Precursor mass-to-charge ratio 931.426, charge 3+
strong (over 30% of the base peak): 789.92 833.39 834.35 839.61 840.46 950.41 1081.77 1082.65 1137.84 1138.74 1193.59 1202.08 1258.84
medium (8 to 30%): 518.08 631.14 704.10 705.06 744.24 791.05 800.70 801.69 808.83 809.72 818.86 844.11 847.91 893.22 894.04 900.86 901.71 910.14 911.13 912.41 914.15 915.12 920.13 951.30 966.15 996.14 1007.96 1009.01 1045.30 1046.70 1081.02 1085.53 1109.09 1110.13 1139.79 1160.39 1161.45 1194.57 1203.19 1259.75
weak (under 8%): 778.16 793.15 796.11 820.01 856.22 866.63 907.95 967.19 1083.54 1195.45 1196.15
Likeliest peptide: LYIQIM[+15.9949]DPADEDKYDFDPLDMTK (0.99)
Chemical formula: C124H186N26O43S2 | Share of listed intensity explained: 45% | Order taken from the database: L1-Y2, P8-A9, D12-Y14, F16-D17, P18-K23
Labelled peaks: {"y6": 704.10, "y8": 966.15, "y12^2": 744.24, "y13^2": 808.83, "y14^2": 866.63, "y16^2": 950.41, "y17^2": 1007.96, "y18^2": 1081.77, "y19^2": 1137.84, "y20^2": 1202.08, "y20^3": 801.69, "y21^2": 1258.84, "y21^3": 839.61, "b4": 518.08, "b5": 631.14, "b6": 778.16, "b7": 893.22, "b14^2": 856.22, "b15^2": 914.15, "b17^2": 1045.30, "y6+i": 705.06, "b7+i": 894.04, "y8+i": 967.19}

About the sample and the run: Proteolytic enzyme: trypsin. Fragmentation technique: CID. Fragment masses are of low resolution, good to about 0.5 m/z.